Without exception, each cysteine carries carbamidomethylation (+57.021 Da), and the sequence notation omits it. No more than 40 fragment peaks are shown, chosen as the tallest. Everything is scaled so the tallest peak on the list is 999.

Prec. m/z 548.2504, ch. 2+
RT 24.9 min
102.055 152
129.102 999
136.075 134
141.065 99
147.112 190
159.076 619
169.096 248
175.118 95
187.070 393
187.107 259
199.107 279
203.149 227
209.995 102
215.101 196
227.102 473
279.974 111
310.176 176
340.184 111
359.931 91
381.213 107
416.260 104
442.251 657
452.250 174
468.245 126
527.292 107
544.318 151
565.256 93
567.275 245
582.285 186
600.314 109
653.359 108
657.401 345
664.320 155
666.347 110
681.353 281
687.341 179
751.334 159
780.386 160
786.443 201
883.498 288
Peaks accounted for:
147.112,y1
310.176,y2
381.213,y3
452.250,y4
567.275,y5
666.347,y6
780.386,y7
187.070,b2
129.102,y1-18
159.076,a2
102.055,imm E
136.075,imm Y
Peptide: DAENVDAAYK, 0.99
Theoretical neutral mass: 1094.4880 Da
Bonds covered: 8 of 9
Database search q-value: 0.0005
Neutral mass: 1094.486 Da

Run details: The protein sample was treated with trypsin for digestion. Instrument used: Q Exactive HF-X.